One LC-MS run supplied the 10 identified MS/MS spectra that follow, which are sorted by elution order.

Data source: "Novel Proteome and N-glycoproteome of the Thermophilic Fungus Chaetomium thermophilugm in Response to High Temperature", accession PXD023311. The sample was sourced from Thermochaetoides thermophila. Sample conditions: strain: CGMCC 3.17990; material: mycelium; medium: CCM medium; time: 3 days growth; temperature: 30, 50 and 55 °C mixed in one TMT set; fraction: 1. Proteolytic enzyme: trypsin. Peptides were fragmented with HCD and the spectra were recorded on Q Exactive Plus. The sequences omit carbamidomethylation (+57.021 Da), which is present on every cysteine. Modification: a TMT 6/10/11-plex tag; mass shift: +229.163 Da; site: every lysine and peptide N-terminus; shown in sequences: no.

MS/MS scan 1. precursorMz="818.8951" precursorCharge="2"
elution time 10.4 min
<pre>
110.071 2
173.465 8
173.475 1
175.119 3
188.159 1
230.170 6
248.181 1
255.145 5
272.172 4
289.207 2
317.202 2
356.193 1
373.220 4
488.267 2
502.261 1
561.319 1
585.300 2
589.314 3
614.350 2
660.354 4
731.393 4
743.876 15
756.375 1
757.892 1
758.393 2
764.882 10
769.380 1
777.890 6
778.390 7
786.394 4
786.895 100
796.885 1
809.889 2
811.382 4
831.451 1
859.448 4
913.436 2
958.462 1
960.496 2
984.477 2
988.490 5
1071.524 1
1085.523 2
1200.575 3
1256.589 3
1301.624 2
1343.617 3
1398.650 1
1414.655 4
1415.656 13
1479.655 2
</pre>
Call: SGNTAAQEM[+15.9949]ETPR 0.99
Precursor mass error: +1.9 ppm | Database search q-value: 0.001 | Residues the ladder does not order: G2-N3
Matched peaks:
- 175.119: y1+
- 230.170: whole tag
- 255.145: y2-NH3+
- 272.172: y2+
- 289.207: a1+
- 317.202: b1+
- 356.193: y3-NH3+
- 373.220: y3+
- 488.267: b3+
- 502.261: y4+
- 561.319: a4+
- 585.300: y5-CH4SO+
- 589.314: b4+
- 660.354: b5+
- 731.393: b6+
- 786.895: precursor-CH4SO++
- 809.889: precursor-H2O++
- 831.451: a7+
- 859.448: b7+
- 913.436: y8-CH4SO+
- 960.496: a8+
- 984.477: y9-CH4SO+
- 988.490: b8+
- 1071.524: b9-CH4SO+
- 1085.523: y10-CH4SO+
- 1200.575: b10-CH4SO+
- 1256.589: y12-CH4SO+
- 1301.624: b11-CH4SO+

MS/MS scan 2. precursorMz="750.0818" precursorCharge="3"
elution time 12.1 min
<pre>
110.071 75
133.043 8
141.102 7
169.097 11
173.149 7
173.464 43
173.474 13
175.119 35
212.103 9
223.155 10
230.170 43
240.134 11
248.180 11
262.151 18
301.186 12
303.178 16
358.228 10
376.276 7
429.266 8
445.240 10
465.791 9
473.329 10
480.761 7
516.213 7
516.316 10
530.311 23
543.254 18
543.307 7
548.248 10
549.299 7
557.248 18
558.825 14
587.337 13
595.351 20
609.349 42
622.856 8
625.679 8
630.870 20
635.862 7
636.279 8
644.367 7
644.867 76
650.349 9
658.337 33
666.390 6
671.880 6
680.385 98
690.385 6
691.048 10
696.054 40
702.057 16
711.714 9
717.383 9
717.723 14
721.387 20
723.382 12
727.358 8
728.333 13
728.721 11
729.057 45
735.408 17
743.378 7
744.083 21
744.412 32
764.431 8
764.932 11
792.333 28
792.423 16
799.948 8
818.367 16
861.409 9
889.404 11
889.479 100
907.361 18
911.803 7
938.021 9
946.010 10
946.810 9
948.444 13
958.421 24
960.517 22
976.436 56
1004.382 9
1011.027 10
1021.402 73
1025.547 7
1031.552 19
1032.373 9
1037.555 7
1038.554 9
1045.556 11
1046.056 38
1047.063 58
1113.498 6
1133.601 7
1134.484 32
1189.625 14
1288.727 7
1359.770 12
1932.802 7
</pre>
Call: QKTNEGTAAPAATTATTR 0.99
Precursor mass error: +0.5 ppm | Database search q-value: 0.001 | Residues the ladder does not order: K2-N4, T14-T17
Matched peaks:
- 175.119: y1+
- 230.170: whole tag
- 240.134: internal-AAP
- 358.228: b1+
- 445.240: y9++
- 465.791: b4++
- 480.761: y10++
- 530.311: b5++
- 549.299: y5+
- 558.825: b6++
- 609.349: b7++
- 635.862: b8-H2O++
- 644.867: b8++
- 650.349: y6+
- 671.880: b9-NH3++
- 680.385: b9++
- 721.387: y7+
- 744.083: precursor-H2O+++
- 744.412: precursor-NH3+++
- 764.431: b11++
- 764.932: b11++ isotope
- 792.423: y8+
- 799.948: b12++
- 889.479: y9+
- 946.010: y17++
- 960.517: y10+
- 1031.552: y11+
- 1037.555: b17++
- 1189.625: y13+
- 1288.727: b8+
- 1359.770: b9+

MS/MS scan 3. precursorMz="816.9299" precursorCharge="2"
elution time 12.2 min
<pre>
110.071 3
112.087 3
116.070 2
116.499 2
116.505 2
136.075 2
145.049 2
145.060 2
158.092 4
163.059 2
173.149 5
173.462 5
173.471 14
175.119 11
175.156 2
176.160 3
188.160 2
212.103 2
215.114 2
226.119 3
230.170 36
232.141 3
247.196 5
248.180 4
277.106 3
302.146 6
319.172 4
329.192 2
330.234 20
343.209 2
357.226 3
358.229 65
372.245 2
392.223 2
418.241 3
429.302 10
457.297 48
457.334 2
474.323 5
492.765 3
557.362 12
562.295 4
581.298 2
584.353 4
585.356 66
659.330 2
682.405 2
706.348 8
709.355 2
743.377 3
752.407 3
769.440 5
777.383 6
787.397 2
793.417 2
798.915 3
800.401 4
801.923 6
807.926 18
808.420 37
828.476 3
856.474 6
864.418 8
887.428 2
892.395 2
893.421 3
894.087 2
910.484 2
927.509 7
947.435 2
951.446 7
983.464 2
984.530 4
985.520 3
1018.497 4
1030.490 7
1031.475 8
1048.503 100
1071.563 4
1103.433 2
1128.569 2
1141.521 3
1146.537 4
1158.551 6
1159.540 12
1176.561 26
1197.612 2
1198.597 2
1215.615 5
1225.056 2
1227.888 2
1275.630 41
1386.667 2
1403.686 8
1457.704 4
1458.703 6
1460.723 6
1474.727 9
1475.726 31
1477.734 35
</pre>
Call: QVQPSSAGSGSVSGR 0.99
Precursor mass error: +1.4 ppm | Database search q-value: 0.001 | Residues the ladder does not order: G10-S11
Matched peaks:
- 112.087: imm. R-NH3
- 145.060: internal-GS
- 158.092: y1-NH3+
- 175.119: y1+
- 215.114: y2-NH3+
- 226.119: internal-QP
- 230.170: whole tag
- 232.141: y2+
- 302.146: y3-NH3+
- 319.172: y3+
- 330.234: a1+
- 358.229: b1+
- 418.241: y4+
- 429.302: a2+
- 457.297: b2+
- 557.362: a3+
- 562.295: y6+
- 585.356: b3+
- 682.405: b4+
- 706.348: y8+
- 752.407: b5-NH3+
- 769.440: b5+
- 777.383: y9+
- 807.926: precursor-H2O++
- 808.420: precursor-NH3++
- 828.476: a6+
- 856.474: b6+
- 864.418: y10+
- 910.484: b7-NH3+
- 927.509: b7+
- 951.446: y11+
- 984.530: b8+
- 1030.490: y12-H2O+
- 1031.475: y12-NH3+
- 1048.503: y12+
- 1071.563: b9+
- 1158.551: y13-H2O+
- 1159.540: y13-NH3+
- 1176.561: y13+
- 1197.612: b11-H2O+
- 1198.597: b11-NH3+
- 1215.615: b11+
- 1275.630: y14+

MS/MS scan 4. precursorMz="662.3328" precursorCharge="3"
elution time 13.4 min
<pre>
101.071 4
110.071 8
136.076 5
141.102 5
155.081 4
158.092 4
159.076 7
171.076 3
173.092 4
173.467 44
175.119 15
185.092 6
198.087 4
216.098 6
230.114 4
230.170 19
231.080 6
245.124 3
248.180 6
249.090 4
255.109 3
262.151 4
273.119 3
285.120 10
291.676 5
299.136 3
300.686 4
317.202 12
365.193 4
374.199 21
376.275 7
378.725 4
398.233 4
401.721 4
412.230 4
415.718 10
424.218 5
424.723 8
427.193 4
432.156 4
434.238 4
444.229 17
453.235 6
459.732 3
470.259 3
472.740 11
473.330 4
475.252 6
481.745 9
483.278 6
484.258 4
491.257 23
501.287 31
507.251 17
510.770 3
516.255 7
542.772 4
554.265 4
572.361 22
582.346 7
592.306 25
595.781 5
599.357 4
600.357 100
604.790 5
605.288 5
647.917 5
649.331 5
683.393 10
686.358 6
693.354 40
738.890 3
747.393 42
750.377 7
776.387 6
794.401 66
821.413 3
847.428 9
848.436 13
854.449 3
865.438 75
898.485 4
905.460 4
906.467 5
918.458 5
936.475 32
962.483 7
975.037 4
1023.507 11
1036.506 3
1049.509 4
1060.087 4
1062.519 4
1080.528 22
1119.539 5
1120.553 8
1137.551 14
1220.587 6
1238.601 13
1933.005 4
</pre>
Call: SPSVM[+15.9949]TGGSAATTTGATSR 0.99
Precursor mass error: +1.6 ppm | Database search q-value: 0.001 | Residues the ladder does not order: P2-S3, A16-T17
Matched peaks:
- 155.081: internal-AT-H2O
- 158.092: y1-NH3+
- 159.076: internal-TG
- 173.092: internal-AT
- 175.119: y1+
- 185.092: internal-PS
- 198.087: internal-TGG-H2O
- 216.098: internal-TGG
- 230.114: internal-SAA
- 230.170: whole tag
- 231.080: internal-M[+15.9949]T-H2O
- 245.124: y2-NH3+
- 249.090: internal-M[+15.9949]T
- 262.151: y2+
- 273.119: internal-GGSA
- 317.202: b1+
- 424.218: y9-H2O++
- 434.238: y4+
- 459.732: y10-H2O++
- 483.278: b3-H2O+
- 491.257: y5+
- 501.287: b3+
- 572.361: a4+
- 582.346: b4-H2O+
- 592.306: y6+
- 600.357: b4+
- 683.393: b5-CH4SO+
- 693.354: y7+
- 747.393: b5+
- 776.387: y8-H2O+
- 794.401: y8+
- 847.428: y9-H2O+
- 848.436: b6+
- 865.438: y9+
- 898.485: b8-CH4SO+
- 905.460: b7+
- 918.458: y10-H2O+
- 936.475: y10+
- 962.483: b8+
- 1023.507: y11+
- 1049.509: b9+
- 1062.519: y12-H2O+
- 1080.528: y12+
- 1119.539: y13-H2O+
- 1120.553: b10+
- 1137.551: y13+
- 1220.587: y14-H2O+
- 1238.601: y14+

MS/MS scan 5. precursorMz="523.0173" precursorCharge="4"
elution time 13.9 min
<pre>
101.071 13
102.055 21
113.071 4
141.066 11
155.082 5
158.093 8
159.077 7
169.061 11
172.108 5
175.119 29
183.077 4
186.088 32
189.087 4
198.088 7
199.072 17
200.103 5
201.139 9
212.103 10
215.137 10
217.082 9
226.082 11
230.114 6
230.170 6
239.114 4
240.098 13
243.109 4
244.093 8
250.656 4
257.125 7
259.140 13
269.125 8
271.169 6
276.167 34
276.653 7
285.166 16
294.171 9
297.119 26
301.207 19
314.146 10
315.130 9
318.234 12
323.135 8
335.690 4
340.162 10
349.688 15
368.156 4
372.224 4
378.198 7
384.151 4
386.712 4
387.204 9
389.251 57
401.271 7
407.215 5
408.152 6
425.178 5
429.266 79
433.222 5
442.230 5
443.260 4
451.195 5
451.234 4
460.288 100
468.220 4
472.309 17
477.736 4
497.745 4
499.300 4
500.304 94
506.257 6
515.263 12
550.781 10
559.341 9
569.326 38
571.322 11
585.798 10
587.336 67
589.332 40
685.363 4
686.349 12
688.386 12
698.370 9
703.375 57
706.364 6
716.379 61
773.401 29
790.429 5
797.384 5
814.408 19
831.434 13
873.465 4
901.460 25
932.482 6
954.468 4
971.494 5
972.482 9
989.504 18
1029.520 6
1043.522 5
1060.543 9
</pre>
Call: AQASEGQQAGTQNEALTR 0.99
Precursor mass error: +0.1 ppm | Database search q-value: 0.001 | Residues the ladder does not order: none
Matched peaks:
- 101.071: imm. Q
- 102.055: imm. E
- 141.066: internal-AS-H2O
- 158.093: y1-NH3+
- 159.077: internal-AS
- 172.108: internal-QA-CO
- 175.119: y1+
- 186.088: internal-GQ
- 189.087: internal-SE-CO
- 199.072: internal-SE-H2O
- 200.103: internal-QA
- 212.103: internal-TQ-H2O
- 217.082: internal-SE
- 226.082: internal-NE-H2O
- 230.114: internal-TQ
- 230.170: whole tag
- 243.109: internal-QN
- 244.093: internal-NE
- 257.125: internal-QQ
- 259.140: y2-NH3+
- 276.167: y2+
- 297.119: internal-EGQ-H2O
- 301.207: b1+
- 314.146: internal-GQQ
- 315.130: internal-EGQ
- 372.224: y3-NH3+
- 389.251: y3+
- 401.271: a2+
- 407.215: y7-H2O++
- 429.266: b2+
- 443.260: y4-NH3+
- 460.288: y4+
- 472.309: a3+
- 500.304: b3+
- 559.341: a4+
- 569.326: b4-H2O+
- 571.322: y5-H2O+
- 585.798: y11-H2O++
- 587.336: b4+
- 589.332: y5+
- 685.363: y6-H2O+
- 686.349: y6-NH3+
- 688.386: a5+
- 698.370: b5-H2O+
- 703.375: y6+
- 716.379: b5+
- 773.401: b6+
- 814.408: y7-NH3+
- 831.434: y7+
- 873.465: a7+
- 901.460: b7+
- 932.482: y8+
- 971.494: y9-H2O+
- 972.482: y9-NH3+
- 989.504: y9+
- 1029.520: b8+
- 1043.522: y10-NH3+
- 1060.543: y10+

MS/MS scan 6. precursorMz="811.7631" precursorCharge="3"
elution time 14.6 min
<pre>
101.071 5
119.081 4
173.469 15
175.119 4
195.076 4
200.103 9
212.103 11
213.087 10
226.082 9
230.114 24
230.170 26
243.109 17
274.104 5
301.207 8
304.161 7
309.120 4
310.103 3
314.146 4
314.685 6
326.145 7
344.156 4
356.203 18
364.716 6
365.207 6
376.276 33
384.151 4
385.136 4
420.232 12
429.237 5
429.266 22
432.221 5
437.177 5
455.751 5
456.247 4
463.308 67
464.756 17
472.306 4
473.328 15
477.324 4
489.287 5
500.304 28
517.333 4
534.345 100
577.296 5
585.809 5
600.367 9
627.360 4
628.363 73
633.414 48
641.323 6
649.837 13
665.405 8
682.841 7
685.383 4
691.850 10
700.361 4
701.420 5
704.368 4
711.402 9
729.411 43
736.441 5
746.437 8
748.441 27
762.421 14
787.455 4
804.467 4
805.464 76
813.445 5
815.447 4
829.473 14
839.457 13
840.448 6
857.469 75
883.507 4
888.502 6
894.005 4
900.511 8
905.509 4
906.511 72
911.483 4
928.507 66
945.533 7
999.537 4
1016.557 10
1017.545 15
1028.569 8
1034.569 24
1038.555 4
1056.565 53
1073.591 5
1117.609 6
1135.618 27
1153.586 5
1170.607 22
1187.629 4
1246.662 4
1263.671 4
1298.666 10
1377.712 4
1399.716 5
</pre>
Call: AQAQTQAQNQTQTGDVASK 0.99
Precursor mass error: +0.6 ppm | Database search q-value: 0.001 | Residues the ladder does not order: none
Matched peaks:
- 101.071: imm. Q
- 200.103: internal-QA
- 212.103: internal-QT-H2O
- 230.114: internal-QT
- 230.170: whole tag
- 243.109: internal-QN
- 274.104: internal-TGD
- 301.207: b1+
- 314.146: internal-AQN
- 326.145: internal-NQT-H2O
- 344.156: internal-NQT
- 376.276: y1+
- 429.266: b2+
- 463.308: y2+
- 472.306: a3+
- 500.304: b3+
- 534.345: y3+
- 600.367: a4+
- 628.363: b4+
- 633.414: y4+
- 701.420: a5+
- 711.402: b5-H2O+
- 729.411: b5+
- 748.441: y5+
- 787.455: y6-H2O+
- 805.464: y6+
- 829.473: a6+
- 839.457: b6-H2O+
- 840.448: b6-NH3+
- 857.469: b6+
- 888.502: y7-H2O+
- 900.511: a7+
- 906.511: y7+
- 911.483: b7-NH3+
- 928.507: b7+
- 1016.557: y8-H2O+
- 1017.545: y8-NH3+
- 1028.569: a8+
- 1034.569: y8+
- 1038.555: b8-H2O+
- 1056.565: b8+
- 1117.609: y9-H2O+
- 1135.618: y9+
- 1153.586: b9-NH3+
- 1170.607: b9+
- 1263.671: y10+
- 1298.666: b10+
- 1377.712: y11+
- 1399.716: b11+

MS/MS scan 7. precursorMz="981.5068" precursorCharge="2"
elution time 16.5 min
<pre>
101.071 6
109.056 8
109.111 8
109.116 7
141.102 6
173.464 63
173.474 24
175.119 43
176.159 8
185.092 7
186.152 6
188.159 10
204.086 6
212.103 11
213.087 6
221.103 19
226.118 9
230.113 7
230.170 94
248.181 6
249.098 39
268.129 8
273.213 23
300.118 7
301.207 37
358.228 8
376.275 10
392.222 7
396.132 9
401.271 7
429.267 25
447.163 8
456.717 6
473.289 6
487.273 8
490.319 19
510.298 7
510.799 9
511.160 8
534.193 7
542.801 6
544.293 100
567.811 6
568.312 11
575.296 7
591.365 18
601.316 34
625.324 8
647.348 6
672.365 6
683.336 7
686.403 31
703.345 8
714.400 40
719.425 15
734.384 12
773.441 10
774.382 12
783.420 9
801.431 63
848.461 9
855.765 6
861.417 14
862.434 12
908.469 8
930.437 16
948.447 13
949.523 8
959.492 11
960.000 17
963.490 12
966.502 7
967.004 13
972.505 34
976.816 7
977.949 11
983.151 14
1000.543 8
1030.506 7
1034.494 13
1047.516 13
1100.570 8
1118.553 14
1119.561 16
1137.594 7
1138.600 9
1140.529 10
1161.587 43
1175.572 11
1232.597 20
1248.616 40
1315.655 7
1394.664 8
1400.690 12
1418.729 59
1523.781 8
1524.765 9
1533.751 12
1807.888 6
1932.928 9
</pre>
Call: AQDGISPTTQSSSGQIR 0.99
Precursor mass error: -1.3 ppm | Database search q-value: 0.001 | Residues the ladder does not order: P7-T8, G14-I16
Matched peaks:
- 101.071: imm. Q
- 175.119: y1+
- 185.092: internal-SP
- 212.103: internal-TQ-H2O
- 230.113: internal-TQ
- 230.170: whole tag
- 273.213: a1+
- 301.207: b1+
- 401.271: a2+
- 429.267: b2+
- 473.289: y4+
- 544.293: b3+
- 601.316: b4+
- 647.348: y6+
- 686.403: a5+
- 714.400: b5+
- 734.384: y7+
- 773.441: a6+
- 783.420: b6-H2O+
- 801.431: b6+
- 862.434: y8+
- 963.490: y9+
- 972.505: precursor-H2O++
- 1047.516: y10-NH3+
- 1100.570: b9+
- 1161.587: y11+
- 1248.616: y12+
- 1315.655: b11+
- 1418.729: y14+
- 1533.751: y15+

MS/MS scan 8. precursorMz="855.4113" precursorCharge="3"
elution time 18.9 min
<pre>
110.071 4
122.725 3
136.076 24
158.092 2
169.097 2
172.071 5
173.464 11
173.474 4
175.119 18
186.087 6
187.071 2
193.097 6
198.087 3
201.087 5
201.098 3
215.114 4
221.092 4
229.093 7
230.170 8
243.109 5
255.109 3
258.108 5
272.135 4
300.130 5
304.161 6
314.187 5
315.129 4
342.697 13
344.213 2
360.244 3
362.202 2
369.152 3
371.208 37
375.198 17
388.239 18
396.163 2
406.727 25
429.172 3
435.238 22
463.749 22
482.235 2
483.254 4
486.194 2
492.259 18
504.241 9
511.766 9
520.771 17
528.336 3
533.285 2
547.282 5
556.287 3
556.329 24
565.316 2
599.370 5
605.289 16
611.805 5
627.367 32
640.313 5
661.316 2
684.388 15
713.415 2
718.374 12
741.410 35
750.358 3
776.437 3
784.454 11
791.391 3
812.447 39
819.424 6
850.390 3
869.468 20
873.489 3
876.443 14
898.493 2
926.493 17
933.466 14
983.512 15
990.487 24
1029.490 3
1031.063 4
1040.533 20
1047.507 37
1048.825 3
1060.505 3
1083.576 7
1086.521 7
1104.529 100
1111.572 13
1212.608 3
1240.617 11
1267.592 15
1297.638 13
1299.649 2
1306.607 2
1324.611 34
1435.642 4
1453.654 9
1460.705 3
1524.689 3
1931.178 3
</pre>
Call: GTPAAGGAGGGGAEGYGGGGGTLTEAER 0.99
Precursor mass error: +0.7 ppm | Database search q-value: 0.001 | Residues the ladder does not order: G1-T2, P3-A4
Matched peaks:
- 136.076: imm. Y
- 158.092: y1-NH3+
- 169.097: internal-PA
- 172.071: internal-GGG
- 175.119: y1+
- 186.087: internal-AGG
- 187.071: internal-EG
- 193.097: internal-GY-CO
- 201.087: internal-AE
- 221.092: internal-GY
- 229.093: internal-GGGG
- 230.170: whole tag
- 243.109: internal-GGAG
- 258.108: internal-GAE
- 304.161: y2+
- 315.129: internal-GGAE
- 360.244: a2+
- 375.198: y3+
- 388.239: b2+
- 504.241: y4+
- 528.336: a4+
- 556.329: b4+
- 599.370: a5+
- 605.289: y5+
- 627.367: b5+
- 684.388: b6+
- 713.415: a7+
- 718.374: y6+
- 741.410: b7+
- 784.454: a8+
- 812.447: b8+
- 819.424: y7+
- 869.468: b9+
- 876.443: y8+
- 898.493: a10+
- 926.493: b10+
- 933.466: y9+
- 983.512: b11+
- 990.487: y10+
- 1029.490: y11-H2O+
- 1040.533: b12+
- 1047.507: y11+
- 1083.576: a13+
- 1086.521: y12-H2O+
- 1104.529: y12+
- 1111.572: b13+
- 1240.617: b14+
- 1267.592: y13+
- 1297.638: b15+
- 1306.607: y14-H2O+
- 1324.611: y14+
- 1435.642: y15-H2O+
- 1453.654: y15+
- 1460.705: b16+
- 1524.689: y16+

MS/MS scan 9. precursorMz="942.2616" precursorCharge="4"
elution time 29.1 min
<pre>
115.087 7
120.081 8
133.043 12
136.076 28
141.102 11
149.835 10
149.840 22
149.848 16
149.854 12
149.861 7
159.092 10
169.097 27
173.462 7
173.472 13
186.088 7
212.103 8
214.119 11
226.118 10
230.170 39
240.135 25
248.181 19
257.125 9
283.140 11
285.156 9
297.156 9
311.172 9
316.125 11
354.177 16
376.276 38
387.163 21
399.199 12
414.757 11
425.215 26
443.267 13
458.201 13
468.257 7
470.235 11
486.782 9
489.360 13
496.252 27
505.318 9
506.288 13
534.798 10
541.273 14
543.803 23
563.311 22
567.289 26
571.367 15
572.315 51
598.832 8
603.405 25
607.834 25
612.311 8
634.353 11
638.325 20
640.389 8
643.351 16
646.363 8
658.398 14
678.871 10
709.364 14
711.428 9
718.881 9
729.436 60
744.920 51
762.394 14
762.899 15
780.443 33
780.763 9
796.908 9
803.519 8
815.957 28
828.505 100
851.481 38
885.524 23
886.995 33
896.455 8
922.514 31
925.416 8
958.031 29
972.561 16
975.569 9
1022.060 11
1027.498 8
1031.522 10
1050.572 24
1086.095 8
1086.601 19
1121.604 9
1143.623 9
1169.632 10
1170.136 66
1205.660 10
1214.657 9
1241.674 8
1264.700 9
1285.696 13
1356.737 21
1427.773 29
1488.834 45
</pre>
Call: DLLSAVGSGGGAAAAPAAGGAAAAAAAPAEEAKEEK 0.99
Precursor mass error: +0.5 ppm | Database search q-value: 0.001 | Residues the ladder does not order: D1-L3, G20-A21, P28-E34
Matched peaks:
- 141.102: internal-AP-CO
- 169.097: internal-AP
- 186.088: internal-GGA
- 214.119: internal-AAA
- 230.170: whole tag
- 240.135: internal-AAP
- 257.125: internal-GGAA
- 285.156: internal-AAAA
- 297.156: internal-PAAG
- 311.172: internal-AAAP
- 354.177: internal-PAAGG
- 376.276: y1+
- 425.215: internal-PAAGGA
- 505.318: y2+
- 571.367: b3+
- 640.389: b4-H2O+
- 658.398: b4+
- 711.428: b5-H2O+
- 729.436: b5+
- 744.920: y9++
- 780.443: y10++
- 815.957: y11++
- 828.505: b6+
- 851.481: y12++
- 885.524: b7+
- 886.995: y13++
- 922.514: y14++
- 958.031: y15++
- 972.561: b8+
- 1022.060: y17++
- 1050.572: y18++
- 1086.095: y19++
- 1086.601: b10+
- 1121.604: y20++
- 1143.623: b11+
- 1170.136: y21++
- 1205.660: y22++
- 1214.657: b12+
- 1285.696: b13+
- 1356.737: b14+
- 1427.773: b15+
- 1488.834: y9+

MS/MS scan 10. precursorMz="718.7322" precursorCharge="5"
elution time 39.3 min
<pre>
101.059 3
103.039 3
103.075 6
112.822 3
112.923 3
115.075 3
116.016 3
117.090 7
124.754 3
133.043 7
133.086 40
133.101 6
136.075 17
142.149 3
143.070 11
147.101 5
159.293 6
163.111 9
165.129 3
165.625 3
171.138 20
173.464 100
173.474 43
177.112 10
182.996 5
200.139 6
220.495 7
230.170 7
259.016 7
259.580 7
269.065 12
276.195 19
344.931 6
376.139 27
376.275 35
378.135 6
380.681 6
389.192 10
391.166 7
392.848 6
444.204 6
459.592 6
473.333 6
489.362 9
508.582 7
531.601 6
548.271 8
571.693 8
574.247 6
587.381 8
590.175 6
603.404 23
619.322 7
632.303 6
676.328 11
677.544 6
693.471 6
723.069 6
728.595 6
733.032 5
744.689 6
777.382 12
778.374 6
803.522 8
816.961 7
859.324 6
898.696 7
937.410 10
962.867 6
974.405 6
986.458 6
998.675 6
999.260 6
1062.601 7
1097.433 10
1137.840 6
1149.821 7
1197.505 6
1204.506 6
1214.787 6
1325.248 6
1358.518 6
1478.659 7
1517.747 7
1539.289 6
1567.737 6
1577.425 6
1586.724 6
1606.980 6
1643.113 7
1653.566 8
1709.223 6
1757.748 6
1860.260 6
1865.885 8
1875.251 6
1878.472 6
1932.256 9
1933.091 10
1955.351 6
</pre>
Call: SCAQTCCVDGADYSSTYGITTSGDSLNLK 0.90
Precursor mass error: -5.0 ppm | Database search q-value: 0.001 | Residues the ladder does not order: S1-A3, V8-T21, S22-D24, S25-L26
Matched peaks:
- 133.043: imm. C(cam)
- 136.075: imm. Y
- 230.170: whole tag
- 376.275: y1+
- 489.362: y2+
- 548.271: b3+
- 603.404: y3+
- 676.328: b4+
- 777.382: b5+
- 803.522: y5+
- 937.410: b6+
- 1062.601: y8+
- 1097.433: b7+